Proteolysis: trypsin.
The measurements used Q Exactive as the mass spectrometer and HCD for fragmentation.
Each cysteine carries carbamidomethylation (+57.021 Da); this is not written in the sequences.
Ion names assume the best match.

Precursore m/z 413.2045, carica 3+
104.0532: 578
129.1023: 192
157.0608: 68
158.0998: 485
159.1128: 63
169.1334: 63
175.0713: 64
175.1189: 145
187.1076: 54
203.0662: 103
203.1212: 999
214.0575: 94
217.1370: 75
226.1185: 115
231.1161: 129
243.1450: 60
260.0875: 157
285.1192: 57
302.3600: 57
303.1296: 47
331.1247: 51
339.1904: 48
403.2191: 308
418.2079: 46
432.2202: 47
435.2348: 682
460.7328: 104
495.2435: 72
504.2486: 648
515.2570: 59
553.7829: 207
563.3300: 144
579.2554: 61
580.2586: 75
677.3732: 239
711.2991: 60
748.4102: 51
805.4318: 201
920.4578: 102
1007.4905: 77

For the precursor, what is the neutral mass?
Evaluating 3 × (m/z − 1.00728) gives 1236.592 Da.

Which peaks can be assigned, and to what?
175.1189 (y1 +R); 435.2348 (y3 +PY); 563.3300 (y4 +K); 677.3732 (y5 +N); 339.1904 (y5++); 748.4102 (y6 +A); 805.4318 (y7 +G); 403.2191 (y7++); 920.4578 (y8 +D); 460.7328 (y8++); 1007.4905 (y9 +S); 504.2486 (y9++); 553.7829 (y10++ +V); 231.1161 (b2 +MV); 418.2079 (y3-NH3); 495.2435 (y9-H2O++); 203.1212 (a2); 159.1128 (int. VS-CO); 175.0713 (int. SD-CO); 187.1076 (int. VS); 203.0662 (int. SD); 243.1450 (int. NK); 260.0875 (int. SDG); 331.1247 (int. SDGA); 104.0532 (immonium M)

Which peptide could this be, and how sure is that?
MVSDGANKPYR (prob. 99%)

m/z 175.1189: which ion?
m/z 175.1189 corresponds to y1, i.e. the last residue (R), charge 1+.